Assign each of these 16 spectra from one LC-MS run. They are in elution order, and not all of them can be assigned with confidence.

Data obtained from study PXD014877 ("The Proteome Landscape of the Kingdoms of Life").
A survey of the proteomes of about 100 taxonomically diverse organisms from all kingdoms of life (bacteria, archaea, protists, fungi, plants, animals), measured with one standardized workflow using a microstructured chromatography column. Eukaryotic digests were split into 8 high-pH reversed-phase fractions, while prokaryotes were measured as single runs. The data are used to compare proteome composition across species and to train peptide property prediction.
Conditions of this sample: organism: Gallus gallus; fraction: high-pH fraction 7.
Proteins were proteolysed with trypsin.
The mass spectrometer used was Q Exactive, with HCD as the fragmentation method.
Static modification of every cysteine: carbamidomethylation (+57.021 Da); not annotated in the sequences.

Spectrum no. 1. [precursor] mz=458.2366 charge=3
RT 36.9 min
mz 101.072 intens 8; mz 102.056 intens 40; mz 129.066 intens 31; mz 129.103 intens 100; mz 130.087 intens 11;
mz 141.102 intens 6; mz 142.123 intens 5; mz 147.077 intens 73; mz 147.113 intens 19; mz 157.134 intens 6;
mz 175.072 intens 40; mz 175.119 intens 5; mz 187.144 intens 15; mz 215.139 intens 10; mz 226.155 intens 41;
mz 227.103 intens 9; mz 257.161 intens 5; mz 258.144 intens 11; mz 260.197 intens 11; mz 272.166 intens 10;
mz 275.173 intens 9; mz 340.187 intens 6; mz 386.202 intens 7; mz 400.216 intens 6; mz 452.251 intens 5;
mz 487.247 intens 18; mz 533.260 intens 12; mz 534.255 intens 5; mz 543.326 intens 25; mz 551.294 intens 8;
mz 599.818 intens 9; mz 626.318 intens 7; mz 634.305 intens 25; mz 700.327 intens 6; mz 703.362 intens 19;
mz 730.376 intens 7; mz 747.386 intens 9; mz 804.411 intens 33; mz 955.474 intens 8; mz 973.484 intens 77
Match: SSPKPELTEEQK [very high, 99%]
Mods: none
Share of listed intensity explained: 78%
Order not shown by the fragments: P5-E6
Peak assignments:
immonium Q	101.072
immonium E	102.056
y1-H2O	129.103
y1-NH3	130.087
a2	147.077
y1	147.113
b2	175.072
internal-LT-CO	187.144
internal-LT	215.139
internal-PK	226.155
internal-PE	227.103
y2-H2O	257.161
y2-NH3	258.144
y2	275.173
internal-PEL	340.187
y3-H2O	386.202
b4	400.216
internal-PKPE	452.251
y8(2+)	487.247
y4	533.260
y9(2+)	551.294
y10(2+)	599.818
b6	626.318
y5	634.305
y6	747.386
y8-H2O	955.474
y8	973.484

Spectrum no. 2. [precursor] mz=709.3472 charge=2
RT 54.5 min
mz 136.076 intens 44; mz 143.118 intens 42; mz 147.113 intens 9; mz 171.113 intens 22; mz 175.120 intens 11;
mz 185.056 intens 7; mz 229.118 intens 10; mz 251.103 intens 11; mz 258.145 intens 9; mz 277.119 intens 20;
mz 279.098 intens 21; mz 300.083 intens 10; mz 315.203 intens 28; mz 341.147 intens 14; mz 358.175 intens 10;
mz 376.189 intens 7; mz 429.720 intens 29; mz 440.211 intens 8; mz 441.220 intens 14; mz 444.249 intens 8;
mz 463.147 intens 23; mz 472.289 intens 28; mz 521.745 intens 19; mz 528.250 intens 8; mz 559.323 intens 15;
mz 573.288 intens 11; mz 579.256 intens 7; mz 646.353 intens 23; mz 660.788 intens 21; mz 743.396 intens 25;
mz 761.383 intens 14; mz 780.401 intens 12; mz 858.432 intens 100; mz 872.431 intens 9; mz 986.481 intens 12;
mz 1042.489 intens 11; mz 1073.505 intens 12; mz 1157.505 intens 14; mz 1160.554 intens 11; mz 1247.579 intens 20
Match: GISSSNEGIEEPAK [very high, 99%]
Mods: none
Share of listed intensity explained: 30%
Order not shown by the fragments: G1-I2, G8-I9, P12-A13
Peak assignments:
a2	143.118
y1	147.113
b2	171.113
b3	258.145
y3	315.203
y4	444.249
y5	573.288
y7	743.396
y8	872.431
y9	986.481
y10	1073.505
y11	1160.554
y12	1247.579

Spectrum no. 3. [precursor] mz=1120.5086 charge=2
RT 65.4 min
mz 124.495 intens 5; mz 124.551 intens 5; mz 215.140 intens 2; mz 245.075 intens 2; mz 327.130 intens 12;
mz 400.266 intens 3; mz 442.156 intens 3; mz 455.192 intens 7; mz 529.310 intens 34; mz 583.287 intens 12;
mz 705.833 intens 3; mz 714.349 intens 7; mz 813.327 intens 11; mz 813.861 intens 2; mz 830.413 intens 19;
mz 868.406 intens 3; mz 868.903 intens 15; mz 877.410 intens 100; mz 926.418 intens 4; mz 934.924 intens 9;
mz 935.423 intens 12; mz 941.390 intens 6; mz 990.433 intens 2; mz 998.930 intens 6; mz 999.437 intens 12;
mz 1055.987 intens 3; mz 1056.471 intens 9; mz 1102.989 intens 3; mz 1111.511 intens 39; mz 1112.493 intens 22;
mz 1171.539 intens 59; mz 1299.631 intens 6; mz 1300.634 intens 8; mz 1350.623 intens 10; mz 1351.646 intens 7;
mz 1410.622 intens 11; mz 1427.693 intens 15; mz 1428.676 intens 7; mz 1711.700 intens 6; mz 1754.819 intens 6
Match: EIEDPNDQKPEDWDERPK [very high, 99%]
Mods: none
Share of listed intensity explained: 84%
Order not shown by the fragments: P5-D7, P10-D12, W13-D14, P17-K18
Peak assignments:
a2	215.140
internal-ED	245.075
internal-DPN	327.130
y3	400.266
internal-DPND	442.156
internal-PNDQ	455.192
y4	529.310
internal-PNDQK	583.287
y11-NH3(2+)	705.833
y11(2+)	714.349
b7	813.327
y6	830.413
y14-H2O(2+)	868.406
y14-NH3(2+)	868.903
y14(2+)	877.410
y15-NH3(2+)	926.418
y15(2+)	934.924
y15(2+) isotope	935.423
b8	941.390
b16(2+)	998.930
y16(2+)	999.437
y17(2+)	1055.987
y8-H2O	1056.471
prec-H2O(2+)	1111.511
y9	1171.539
y10	1299.631
y10 isotope	1300.634
y11	1427.693
b14	1711.700

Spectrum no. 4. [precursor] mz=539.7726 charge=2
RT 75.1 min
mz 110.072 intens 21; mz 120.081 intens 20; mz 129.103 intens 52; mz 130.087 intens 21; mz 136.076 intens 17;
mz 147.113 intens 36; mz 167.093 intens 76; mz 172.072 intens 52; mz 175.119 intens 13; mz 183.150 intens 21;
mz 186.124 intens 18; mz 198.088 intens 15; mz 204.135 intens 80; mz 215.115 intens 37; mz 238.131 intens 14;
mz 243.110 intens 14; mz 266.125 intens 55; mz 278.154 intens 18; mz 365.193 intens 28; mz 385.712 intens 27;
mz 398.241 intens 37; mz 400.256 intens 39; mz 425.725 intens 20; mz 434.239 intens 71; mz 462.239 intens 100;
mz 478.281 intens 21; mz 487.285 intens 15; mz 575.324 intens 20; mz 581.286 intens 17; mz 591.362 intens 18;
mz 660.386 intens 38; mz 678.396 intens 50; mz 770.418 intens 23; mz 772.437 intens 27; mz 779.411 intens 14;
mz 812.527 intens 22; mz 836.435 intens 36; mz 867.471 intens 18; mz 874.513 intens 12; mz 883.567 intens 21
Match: GGGAGGFLPAM[Oxidation]K [very high, 99%]
Mods: oxidation on M11
Share of listed intensity explained: 37%
Order not shown by the fragments: G6-F7, P9-M11
Peak assignments:
immonium F	120.081
y1-H2O	129.103
y1-NH3	130.087
y1	147.113
b3	172.072
a4	215.115
b4	243.110
y4-CH4SO	398.241
y4	462.239
y5	575.324
y8-CH4SO	772.437
y7	779.411
y8	836.435

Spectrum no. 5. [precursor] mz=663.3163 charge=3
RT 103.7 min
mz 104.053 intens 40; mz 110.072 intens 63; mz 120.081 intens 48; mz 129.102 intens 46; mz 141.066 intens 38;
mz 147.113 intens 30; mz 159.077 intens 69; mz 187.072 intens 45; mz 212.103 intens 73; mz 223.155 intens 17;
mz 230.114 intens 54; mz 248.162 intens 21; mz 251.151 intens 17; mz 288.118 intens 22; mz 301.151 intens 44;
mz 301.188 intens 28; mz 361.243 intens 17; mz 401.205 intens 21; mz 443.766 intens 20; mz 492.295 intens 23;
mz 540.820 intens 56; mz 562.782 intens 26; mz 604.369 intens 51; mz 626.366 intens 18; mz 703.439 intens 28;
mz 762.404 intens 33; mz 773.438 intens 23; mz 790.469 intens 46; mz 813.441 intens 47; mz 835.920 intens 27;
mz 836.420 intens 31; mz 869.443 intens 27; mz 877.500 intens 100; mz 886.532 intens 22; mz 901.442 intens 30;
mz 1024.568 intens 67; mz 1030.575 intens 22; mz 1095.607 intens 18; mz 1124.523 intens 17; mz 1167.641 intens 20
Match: GEMM[Oxidation]DLQHGSLFLQTHK [high, 95%]
Mods: oxidation on M4
Share of listed intensity explained: 41%
Order not shown by the fragments: G1-E2, D5-Q7, G9-S10, L13-H16
Peak assignments:
immonium M	104.053
immonium H	110.072
immonium F	120.081
y1-H2O	129.102
y1	147.113
a2	159.077
b2	187.072
y7(2+)	443.766
y5	626.366
y13(2+)	762.404
y6	773.438
y14(2+)	835.920
y14(2+) isotope	836.420
y15-CH4SO(2+)	869.443
y15(2+)	901.442
y9	1030.575
y10	1167.641
Likely interfering peptide: ASAAFSSVGSVITK [z=2] - b3 230.114, y2 248.162, b4 301.151, y3 361.243, y6 604.369, y7 703.439, y8 790.469, y9 877.500, y10 1024.568, y11 1095.607

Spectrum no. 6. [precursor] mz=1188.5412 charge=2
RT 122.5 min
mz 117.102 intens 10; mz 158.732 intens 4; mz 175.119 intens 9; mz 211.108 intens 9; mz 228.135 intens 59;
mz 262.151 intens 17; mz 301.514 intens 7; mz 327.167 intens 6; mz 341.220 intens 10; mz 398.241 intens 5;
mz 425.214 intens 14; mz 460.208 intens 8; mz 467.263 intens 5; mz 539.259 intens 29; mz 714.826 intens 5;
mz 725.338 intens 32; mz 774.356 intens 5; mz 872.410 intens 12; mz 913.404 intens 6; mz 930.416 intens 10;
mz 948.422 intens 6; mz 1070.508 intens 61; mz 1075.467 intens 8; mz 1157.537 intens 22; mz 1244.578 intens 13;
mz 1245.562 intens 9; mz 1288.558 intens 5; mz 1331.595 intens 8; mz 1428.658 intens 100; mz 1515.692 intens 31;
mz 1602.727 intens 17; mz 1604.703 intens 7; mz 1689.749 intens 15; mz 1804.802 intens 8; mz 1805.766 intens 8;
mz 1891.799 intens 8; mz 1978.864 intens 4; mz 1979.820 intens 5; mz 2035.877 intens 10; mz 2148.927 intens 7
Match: VQLGSSDSSSPSSSPTFWNYSR [very high, 99%]
Mods: none
Share of listed intensity explained: 87%
Order not shown by the fragments: V1-Q2, P15-T16
Peak assignments:
y1	175.119
b2-NH3	211.108
b2	228.135
y2	262.151
b3	341.220
b4	398.241
y3	425.214
b5-H2O	467.263
y4	539.259
y12(2+)	714.826
y5	725.338
b8	774.356
y6	872.410
b10-H2O	930.416
b10	948.422
y8	1070.508
y9	1157.537
y10	1244.578
b14-H2O	1288.558
y11	1331.595
y12	1428.658
y13	1515.692
y14	1602.727
y15	1689.749
y16	1804.802
y17	1891.799
y18	1978.864
y19	2035.877
y20	2148.927

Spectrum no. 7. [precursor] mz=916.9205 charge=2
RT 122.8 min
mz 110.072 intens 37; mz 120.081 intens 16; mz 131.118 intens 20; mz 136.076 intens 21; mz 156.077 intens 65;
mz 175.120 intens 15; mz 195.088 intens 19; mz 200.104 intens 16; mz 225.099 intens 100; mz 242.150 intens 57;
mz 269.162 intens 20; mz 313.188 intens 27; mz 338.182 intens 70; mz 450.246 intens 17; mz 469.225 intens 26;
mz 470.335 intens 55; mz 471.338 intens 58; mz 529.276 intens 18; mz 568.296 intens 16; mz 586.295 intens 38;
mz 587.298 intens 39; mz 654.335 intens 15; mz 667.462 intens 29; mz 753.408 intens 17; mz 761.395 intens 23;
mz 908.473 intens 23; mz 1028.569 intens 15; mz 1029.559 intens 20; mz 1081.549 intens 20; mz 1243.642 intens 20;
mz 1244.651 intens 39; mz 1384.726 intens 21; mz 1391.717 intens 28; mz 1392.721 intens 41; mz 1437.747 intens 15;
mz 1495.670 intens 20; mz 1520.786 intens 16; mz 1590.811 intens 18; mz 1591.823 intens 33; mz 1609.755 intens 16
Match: SHLMVQMGEEYYFAK [high, 90%]
Mods: none
Share of listed intensity explained: 26%
Order not shown by the fragments: S1-H2, Q6-K15
Peak assignments:
immonium H	110.072
immonium F	120.081
immonium Y	136.076
b2	225.099
b3	338.182
b4	469.225
b5	568.296
y12	1495.670

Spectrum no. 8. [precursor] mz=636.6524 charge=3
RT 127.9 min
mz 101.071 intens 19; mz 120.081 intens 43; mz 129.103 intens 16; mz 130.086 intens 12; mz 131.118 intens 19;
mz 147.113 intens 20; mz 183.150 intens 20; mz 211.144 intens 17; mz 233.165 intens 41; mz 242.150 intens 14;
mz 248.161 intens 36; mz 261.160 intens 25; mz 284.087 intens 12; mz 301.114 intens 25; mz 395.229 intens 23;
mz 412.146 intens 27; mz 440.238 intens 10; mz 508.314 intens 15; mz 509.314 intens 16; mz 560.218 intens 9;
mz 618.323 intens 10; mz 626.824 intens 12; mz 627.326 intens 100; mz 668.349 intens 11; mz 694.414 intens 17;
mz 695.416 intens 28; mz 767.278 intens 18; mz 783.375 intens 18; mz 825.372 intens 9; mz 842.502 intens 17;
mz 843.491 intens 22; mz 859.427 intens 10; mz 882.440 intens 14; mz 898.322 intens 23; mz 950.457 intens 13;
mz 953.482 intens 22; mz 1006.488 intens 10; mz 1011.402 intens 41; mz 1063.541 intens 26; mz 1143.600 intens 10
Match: LQQELDDIAVDLDHQR [high, 90%]
Mods: none
Share of listed intensity explained: 13%
Order not shown by the fragments: L1-Q2, Q3-I8, L12-D13, H14-R16
Peak assignments:
immonium Q	101.071
b2	242.150
y3	440.238
y5	668.349
y6	783.375
y7	882.440
y8	953.482
Likely interfering peptide: QDGQFSVLFTK [z=2] - y1 147.113, y2 248.161, b3 301.114, y3 395.229, y4 508.314, y6 694.414

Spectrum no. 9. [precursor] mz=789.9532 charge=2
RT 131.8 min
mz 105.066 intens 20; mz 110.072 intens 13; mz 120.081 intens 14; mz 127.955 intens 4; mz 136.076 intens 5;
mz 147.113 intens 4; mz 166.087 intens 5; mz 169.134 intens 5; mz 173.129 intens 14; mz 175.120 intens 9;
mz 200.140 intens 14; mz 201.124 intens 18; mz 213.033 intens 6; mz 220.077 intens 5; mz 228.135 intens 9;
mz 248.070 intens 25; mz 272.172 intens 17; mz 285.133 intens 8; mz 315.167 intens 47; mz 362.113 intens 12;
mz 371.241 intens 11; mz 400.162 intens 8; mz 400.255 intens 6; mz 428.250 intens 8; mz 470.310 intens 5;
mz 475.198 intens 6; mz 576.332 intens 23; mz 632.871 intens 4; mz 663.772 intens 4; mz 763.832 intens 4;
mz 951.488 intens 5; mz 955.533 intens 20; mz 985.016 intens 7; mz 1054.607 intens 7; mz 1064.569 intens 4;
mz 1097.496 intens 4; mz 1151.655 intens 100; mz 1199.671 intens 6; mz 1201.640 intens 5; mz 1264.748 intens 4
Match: SLNLPVGSNQVVVPR [very high, 99%]
Mods: none
Share of listed intensity explained: 64%
Order not shown by the fragments: S1-L2, G7-V11
Peak assignments:
a2	173.129
y1	175.120
internal-LN-CO	200.140
b2	201.124
internal-LN	228.135
y2	272.172
b3	315.167
y3	371.241
a4	400.255
b4	428.250
y4	470.310
y11(2+)	576.332
y12(2+)	632.871
y9	955.533
y10	1054.607
y11	1151.655
y12	1264.748
Likely interfering peptide: FHDPDSAVVAQHLTNTVFVDR [z=3] - b2 285.133, b3 400.162, y8 951.488, y9 1064.569, y10 1201.640

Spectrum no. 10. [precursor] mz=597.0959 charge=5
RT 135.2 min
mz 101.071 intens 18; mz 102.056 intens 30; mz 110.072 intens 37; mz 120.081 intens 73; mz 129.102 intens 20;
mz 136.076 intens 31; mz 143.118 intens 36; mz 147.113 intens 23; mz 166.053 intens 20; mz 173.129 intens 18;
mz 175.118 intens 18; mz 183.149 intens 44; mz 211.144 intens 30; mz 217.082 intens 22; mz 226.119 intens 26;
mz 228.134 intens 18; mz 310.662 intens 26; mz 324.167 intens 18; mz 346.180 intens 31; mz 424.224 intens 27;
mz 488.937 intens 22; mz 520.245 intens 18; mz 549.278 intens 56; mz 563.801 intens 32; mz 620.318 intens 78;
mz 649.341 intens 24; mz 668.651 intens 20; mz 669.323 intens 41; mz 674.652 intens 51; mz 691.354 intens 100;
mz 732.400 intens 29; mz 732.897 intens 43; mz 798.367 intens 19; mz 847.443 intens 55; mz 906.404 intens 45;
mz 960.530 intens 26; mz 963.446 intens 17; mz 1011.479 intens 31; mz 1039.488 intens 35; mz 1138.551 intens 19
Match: HVSPAGAAVGIPLSEEEAQVCMVHDLHK [high, 90%]
Mods: only the fixed ones
Share of listed intensity explained: 73%
Order not shown by the fragments: H1-S3, P4-G6, V9-G10, P12-L13, S14-E15, A18-Q19, C21-V23, H24-H27
Peak assignments:
immonium Q	101.071
immonium E	102.056
immonium H	110.072
y1-H2O	129.102
y1	147.113
internal-IP-CO	183.149
internal-IP	211.144
internal-SE	217.082
internal-PAG	226.119
internal-QV	228.134
b7(2+)	310.662
b3	324.167
b8(2+)	346.180
b10(2+)	424.224
y8(2+)	520.245
b6	549.278
b7	620.318
y5	649.341
y11(2+)	669.323
y17(3+)	674.652
b8	691.354
y13(2+)	798.367
b10	847.443
y15(2+)	906.404
b11	960.530
y17(2+)	1011.479
y8	1039.488
y9	1138.551

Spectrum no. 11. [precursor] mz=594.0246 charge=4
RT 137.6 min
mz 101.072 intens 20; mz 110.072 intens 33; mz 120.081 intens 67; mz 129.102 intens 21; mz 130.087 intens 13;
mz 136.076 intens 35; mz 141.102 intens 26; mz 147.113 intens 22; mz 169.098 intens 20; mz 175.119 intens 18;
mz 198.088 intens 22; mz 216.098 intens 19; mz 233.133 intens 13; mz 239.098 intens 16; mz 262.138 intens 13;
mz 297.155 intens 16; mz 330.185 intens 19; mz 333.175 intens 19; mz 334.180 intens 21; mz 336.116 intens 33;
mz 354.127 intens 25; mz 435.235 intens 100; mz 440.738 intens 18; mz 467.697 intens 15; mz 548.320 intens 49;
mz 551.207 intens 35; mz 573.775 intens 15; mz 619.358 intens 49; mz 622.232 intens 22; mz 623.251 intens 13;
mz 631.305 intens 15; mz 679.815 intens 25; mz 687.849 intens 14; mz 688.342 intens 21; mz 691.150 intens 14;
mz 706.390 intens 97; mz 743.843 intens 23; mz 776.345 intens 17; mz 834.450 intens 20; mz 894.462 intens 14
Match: NDPHLCDFIETHYLDEQVK [low, 60%] / something unlisted [low, 40%]
Peak assignments:
immonium Q	101.072
immonium H	110.072
immonium F	120.081
y1-H2O	129.102
y1-NH3	130.087
immonium Y	136.076
y1	147.113
y10(2+)	631.305
y11(2+)	687.849
y7	894.462

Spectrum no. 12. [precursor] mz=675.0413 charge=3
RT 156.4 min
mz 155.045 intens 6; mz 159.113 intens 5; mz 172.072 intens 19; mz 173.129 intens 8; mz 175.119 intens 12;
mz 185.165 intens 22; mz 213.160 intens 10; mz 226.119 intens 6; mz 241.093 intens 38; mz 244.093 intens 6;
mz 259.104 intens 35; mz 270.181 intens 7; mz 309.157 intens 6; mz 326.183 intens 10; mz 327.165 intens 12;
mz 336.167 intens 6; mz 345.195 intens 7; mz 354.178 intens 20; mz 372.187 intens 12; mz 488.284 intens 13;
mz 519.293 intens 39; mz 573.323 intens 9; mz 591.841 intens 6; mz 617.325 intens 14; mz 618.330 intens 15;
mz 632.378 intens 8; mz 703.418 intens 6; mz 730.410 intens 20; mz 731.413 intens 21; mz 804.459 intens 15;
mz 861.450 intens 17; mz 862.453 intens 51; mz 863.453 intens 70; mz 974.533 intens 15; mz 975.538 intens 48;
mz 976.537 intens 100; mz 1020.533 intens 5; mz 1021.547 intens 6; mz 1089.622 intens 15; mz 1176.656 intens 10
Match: SVQSTAVPAPASQLLPSLEK [low, 60%] / something unlisted [low, 40%]
Peak assignments:
a2	159.113
y5	573.323
y11(2+)	591.841

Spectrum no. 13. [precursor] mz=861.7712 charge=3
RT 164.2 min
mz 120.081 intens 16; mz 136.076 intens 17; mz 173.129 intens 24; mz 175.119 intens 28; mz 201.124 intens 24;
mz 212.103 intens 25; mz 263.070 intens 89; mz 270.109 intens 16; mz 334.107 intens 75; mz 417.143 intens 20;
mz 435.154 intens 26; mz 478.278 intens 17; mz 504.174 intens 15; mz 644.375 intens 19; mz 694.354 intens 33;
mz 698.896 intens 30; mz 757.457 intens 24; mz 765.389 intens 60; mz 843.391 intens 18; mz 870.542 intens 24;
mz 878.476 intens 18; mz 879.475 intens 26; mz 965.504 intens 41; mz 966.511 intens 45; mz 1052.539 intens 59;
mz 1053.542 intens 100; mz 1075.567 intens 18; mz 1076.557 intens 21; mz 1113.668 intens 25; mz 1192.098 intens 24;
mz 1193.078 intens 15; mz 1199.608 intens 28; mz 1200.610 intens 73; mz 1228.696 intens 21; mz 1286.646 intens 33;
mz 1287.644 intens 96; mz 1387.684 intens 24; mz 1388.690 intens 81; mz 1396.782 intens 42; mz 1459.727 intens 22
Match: VTSSGPLINHGMWQTISVEELER [low, 60%] / something unlisted [low, 40%]
Peak assignments:
a2	173.129
y1	175.119
b2	201.124
y9	1075.567
y18(2+)	1076.557
y21(2+)	1192.098
Likely interfering peptide: M[Oxidation]DATSFSSIASEFGVR [z=2] - b2 263.070, b3 334.107, b4 435.154, y4 478.278, y6 694.354, y7 765.389, y8 878.476, y9 965.504, y10 1052.539, y11 1199.608, y12 1286.646, y13 1387.684

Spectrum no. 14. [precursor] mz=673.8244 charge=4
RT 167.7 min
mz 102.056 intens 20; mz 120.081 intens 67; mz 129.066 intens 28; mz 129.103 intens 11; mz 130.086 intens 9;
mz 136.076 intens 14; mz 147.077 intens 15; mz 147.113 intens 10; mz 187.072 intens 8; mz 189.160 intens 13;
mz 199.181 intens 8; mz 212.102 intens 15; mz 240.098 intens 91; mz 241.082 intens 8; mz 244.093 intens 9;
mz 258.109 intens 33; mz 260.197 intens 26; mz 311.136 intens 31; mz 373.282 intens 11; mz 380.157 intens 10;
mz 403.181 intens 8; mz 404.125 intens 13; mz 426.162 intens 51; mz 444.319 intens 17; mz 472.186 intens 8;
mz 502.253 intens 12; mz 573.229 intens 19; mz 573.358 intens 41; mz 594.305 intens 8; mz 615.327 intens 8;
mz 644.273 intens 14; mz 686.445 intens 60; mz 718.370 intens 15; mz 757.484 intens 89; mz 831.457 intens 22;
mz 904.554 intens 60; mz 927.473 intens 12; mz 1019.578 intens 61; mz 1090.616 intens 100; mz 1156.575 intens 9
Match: TDSVVIFSGEGSDELTQGYIYFHK [high, 90%]
Mods: none
Share of listed intensity explained: 18%
Order not shown by the fragments: T1-V4, F7-L15, T16-Q17, G18-I20, Y21-H23
Peak assignments:
immonium E	102.056
immonium F	120.081
y1-H2O	129.103
y1-NH3	130.086
immonium Y	136.076
y1	147.113
b4	403.181
b5	502.253
y4	594.305
b6	615.327
y7	927.473
y9	1156.575

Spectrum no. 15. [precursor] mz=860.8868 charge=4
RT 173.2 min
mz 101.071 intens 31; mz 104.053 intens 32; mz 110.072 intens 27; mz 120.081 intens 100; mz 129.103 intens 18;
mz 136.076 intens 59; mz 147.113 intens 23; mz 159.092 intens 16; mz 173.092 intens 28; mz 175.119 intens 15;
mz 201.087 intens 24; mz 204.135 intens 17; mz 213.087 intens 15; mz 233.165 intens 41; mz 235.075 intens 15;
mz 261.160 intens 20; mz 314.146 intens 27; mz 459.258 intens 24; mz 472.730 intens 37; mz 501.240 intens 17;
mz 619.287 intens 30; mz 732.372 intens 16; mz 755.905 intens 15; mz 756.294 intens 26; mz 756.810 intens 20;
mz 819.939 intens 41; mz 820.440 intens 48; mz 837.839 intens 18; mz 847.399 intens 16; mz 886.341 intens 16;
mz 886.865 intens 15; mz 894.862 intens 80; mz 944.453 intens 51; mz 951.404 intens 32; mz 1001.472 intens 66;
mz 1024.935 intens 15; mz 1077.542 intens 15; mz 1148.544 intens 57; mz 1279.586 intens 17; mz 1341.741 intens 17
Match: LFPASLNQEDMHGDSEYNIMFGPDICGPGTK [high, 90%]
Mods: only the fixed ones
Share of listed intensity explained: 59%
Order not shown by the fragments: L1-F2, P3-N18, G27-T30
Peak assignments:
immonium Q	101.071
immonium M	104.053
immonium H	110.072
immonium F	120.081
y1-H2O	129.103
immonium Y	136.076
y1	147.113
internal-PD	213.087
a2	233.165
b2	261.160
y5	459.258
y9(2+)	472.730
y10(2+)	501.240
y6	619.287
y7	732.372
y8	847.399
y9	944.453
y10	1001.472
b18(2+)	1024.935
y11	1148.544
y12	1279.586

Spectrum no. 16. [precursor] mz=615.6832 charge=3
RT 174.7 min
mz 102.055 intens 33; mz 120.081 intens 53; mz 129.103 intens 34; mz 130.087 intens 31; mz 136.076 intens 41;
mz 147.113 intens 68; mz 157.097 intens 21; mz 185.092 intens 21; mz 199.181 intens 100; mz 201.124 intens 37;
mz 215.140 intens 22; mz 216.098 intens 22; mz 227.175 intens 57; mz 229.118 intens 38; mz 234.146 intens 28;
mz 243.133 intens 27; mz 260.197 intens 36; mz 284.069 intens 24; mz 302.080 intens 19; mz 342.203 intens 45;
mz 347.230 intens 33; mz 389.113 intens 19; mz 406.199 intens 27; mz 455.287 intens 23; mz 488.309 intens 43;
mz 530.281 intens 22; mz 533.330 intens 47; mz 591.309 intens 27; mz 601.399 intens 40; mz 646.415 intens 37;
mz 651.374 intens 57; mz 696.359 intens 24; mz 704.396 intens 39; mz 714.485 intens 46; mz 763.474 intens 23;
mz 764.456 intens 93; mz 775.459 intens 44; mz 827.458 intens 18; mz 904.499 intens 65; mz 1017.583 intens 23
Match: EVLILGGGDGGILYEIVK [high, 90%]
Mods: none
Share of listed intensity explained: 38%
Order not shown by the fragments: E1-V2, L5-I12, E15-V17
Peak assignments:
a1	102.055
y1-H2O	129.103
y1-NH3	130.087
immonium Y	136.076
y1	147.113
a2	201.124
b2	229.118
b3	342.203
internal-LYE	406.199
b4	455.287
y4	488.309
y5	651.374
y6	764.456
Likely interfering peptide: IISSEPSLLEEISVLSK [z=3] - b2 227.175, y2 234.146, y3 347.230, b5 530.281, y5 533.330, y6 646.415, y7 775.459, b8 827.458, y8 904.499, y9 1017.583